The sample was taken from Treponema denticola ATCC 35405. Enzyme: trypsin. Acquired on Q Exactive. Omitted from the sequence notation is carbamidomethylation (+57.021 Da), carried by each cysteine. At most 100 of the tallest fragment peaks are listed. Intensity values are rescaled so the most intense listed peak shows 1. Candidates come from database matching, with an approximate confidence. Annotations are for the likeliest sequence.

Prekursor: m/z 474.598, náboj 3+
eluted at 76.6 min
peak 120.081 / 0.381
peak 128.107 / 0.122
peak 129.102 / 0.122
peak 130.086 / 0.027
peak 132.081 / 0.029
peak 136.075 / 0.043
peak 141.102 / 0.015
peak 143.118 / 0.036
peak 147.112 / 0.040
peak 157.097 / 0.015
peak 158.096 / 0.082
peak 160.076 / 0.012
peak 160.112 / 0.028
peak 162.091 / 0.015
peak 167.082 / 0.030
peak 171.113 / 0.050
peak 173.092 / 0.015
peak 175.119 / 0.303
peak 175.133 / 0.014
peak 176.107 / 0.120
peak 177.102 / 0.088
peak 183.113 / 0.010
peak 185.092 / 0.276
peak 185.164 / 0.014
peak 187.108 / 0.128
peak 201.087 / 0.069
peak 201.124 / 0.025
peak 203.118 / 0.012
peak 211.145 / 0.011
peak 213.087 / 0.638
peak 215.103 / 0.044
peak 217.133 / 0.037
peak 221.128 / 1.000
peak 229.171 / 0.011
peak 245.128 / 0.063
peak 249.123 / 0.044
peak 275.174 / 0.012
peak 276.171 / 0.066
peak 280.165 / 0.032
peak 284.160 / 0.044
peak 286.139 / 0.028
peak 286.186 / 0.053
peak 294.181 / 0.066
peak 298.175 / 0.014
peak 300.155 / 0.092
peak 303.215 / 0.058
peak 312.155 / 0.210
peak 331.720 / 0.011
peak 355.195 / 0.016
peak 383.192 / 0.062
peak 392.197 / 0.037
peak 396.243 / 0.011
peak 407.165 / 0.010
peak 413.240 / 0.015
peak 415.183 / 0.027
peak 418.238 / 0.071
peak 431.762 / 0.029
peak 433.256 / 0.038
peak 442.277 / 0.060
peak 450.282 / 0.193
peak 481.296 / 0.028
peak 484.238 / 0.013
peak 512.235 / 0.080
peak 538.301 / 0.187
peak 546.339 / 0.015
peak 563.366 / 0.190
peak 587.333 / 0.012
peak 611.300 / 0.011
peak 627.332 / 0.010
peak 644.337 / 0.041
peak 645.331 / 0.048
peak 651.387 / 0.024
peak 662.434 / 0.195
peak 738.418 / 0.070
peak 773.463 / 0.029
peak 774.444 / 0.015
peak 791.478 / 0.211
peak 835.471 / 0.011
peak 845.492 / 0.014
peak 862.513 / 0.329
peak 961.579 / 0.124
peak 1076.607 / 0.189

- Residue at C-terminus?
  Arginine, i.e. R.

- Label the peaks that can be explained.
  {"y1 +R": 175.119, "y2 +K": 303.215, "y3 +F": 450.282, "y4 +L": 563.366, "y5 +V": 662.434, "y5^2+": 331.720, "y6 +E": 791.478, "y6^2+": 396.243, "y7 +A": 862.513, "y7^2+": 431.762, "y8 +V": 961.579, "y8^2+": 481.296, "y9 +D": 1076.607, "y10^2+ +P": 587.333, "b2 +TF": 249.123, "y2-17": 286.186, "y3-17": 433.256, "y3-17^2+": 217.133, "y4-17": 546.339, "y6-18": 773.463, "y6-17": 774.444, "y7-17": 845.492, "a2": 221.128, "internal VA-28": 143.118, "internal VA": 171.113, "internal AE-28": 173.092, "internal PD-28": 185.092, "internal DV-28": 187.108, "internal AE": 201.087, "internal PD": 213.087, "internal DV": 215.103, "internal FP": 245.128, "internal FK": 276.171, "internal DVA": 286.139, "internal VAE": 300.155, "internal PDV": 312.155, "internal PDVA": 383.192, "internal AEVL": 413.240, "internal DVAE": 415.183, "internal PDVAE": 512.235, "internal PDVAEV": 611.300, "imm. F": 120.081}

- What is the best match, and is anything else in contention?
  TFPDVAEVLFKR
Assignment confidence: 99%